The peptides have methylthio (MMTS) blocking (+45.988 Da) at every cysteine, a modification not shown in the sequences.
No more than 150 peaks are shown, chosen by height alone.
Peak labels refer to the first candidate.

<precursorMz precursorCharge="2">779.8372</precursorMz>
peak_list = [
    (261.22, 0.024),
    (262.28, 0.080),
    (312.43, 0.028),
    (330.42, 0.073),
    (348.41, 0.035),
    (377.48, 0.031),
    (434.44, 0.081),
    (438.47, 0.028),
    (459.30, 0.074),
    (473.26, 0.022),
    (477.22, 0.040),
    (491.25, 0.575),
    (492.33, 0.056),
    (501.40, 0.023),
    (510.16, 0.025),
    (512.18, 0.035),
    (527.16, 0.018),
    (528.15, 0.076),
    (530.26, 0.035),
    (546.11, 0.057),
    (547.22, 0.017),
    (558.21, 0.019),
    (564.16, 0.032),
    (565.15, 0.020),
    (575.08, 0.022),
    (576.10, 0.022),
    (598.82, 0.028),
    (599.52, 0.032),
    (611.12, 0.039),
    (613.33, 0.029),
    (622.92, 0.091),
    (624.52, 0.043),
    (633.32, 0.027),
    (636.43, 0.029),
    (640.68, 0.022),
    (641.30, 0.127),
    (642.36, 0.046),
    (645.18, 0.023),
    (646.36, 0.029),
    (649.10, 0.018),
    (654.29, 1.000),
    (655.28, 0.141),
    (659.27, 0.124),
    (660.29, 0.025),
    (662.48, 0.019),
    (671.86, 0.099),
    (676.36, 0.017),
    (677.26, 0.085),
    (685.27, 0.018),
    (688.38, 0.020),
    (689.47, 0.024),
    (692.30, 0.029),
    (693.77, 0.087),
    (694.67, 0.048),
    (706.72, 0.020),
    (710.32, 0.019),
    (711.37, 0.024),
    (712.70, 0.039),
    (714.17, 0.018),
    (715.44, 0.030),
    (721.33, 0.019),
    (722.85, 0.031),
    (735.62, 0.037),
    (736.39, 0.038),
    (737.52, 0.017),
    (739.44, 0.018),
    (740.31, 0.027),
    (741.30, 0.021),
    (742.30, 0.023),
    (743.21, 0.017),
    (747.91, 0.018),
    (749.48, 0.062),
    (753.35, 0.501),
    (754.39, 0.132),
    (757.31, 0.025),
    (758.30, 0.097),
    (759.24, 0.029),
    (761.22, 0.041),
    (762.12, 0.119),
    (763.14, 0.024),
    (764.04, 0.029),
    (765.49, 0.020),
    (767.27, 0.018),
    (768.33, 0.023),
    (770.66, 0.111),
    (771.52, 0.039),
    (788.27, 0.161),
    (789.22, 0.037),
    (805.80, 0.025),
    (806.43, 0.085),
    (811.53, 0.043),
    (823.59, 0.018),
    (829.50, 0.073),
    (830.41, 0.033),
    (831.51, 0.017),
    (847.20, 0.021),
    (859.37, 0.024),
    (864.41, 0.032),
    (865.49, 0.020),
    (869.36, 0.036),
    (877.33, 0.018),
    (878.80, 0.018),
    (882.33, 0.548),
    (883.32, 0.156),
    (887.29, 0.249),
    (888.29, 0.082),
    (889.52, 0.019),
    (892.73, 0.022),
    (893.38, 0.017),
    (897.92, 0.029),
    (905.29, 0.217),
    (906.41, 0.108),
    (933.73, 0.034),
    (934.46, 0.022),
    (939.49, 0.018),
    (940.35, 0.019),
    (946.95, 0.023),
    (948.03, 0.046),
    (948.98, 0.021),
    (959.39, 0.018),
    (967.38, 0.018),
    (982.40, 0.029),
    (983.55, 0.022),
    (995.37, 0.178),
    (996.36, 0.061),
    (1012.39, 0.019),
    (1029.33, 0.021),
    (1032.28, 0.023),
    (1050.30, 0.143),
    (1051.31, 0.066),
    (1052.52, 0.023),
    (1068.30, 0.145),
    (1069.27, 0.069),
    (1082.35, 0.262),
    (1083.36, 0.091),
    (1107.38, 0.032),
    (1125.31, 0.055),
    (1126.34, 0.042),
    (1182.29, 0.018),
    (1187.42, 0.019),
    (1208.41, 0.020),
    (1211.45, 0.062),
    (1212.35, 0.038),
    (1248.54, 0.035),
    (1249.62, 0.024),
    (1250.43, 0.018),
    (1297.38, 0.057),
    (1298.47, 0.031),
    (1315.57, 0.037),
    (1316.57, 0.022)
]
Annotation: y2 = 262.28; y5 = 491.25; y6 = 654.29; y7 = 753.35; y8 = 882.33; y9 = 995.37; y10 = 1082.35; y11 = 1211.45; y12²⁺ = 671.86; b4 = 477.22; b5 = 564.16; b6 = 677.26; b7 = 806.43; b8 = 905.29; b9 = 1068.30; b10 = 1125.31; b12 = 1297.38; y8-H2O = 864.41; b5-H2O = 546.11; b6-H2O = 659.27; b7-H2O = 788.27; b8-H2O = 887.29; b9-H2O = 1050.30; b10-H2O = 1107.38; precursor-H2O²⁺ = 770.66; y5 13C = 492.33; b5-H2O 13C = 547.22; y6 13C = 655.28; b6-H2O 13C = 660.29; y7 13C = 754.39; b7-H2O 13C = 789.22; y8-H2O 13C = 865.49; y8 13C = 883.32; b8-H2O 13C = 888.29; b8 13C = 906.41; y9 13C = 996.36; b9-H2O 13C = 1051.31; b9 13C = 1069.27; y10 13C = 1083.36; b10 13C = 1126.34; y11 13C = 1212.35; b12 13C = 1298.47
Proposed peptides: {"ESMESLEVYGGDSR": 0.99}
Modifications: none | Theoretical neutral mass: 1557.6617 Da | Error: -1.2 ppm | Explained intensity: 64% | From protein: hydroxyacylglutathione hydrolase (BEMITA_LOCUS2616, A0A9P0A334) | Species: Bemisia tabaci | Order not fixed by the main ion series: E1-S2, G11-D12, S13-R14

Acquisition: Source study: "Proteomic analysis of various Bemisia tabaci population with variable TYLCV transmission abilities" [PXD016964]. The material is from Bemisia tabaci. Whole-body proteomes of nine laboratory-reared whitefly populations from two cryptic species (MEAM1 and MED) differing in their ability to transmit Tomato yellow leaf curl virus were compared. The aim was to find insect and bacterial symbiont proteins associated with efficient virus transmission, with three biological and three technical replicates per population. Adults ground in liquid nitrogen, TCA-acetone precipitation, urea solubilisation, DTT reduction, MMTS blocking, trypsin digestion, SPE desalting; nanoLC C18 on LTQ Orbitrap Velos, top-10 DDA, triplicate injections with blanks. Recorded for this sample: material: whole adult insects; medium: cotton seedlings. The sample was digested using trypsin. Instrument for these spectra: LTQ Orbitrap Velos. Fragment masses are of low resolution, good to about 0.5 m/z.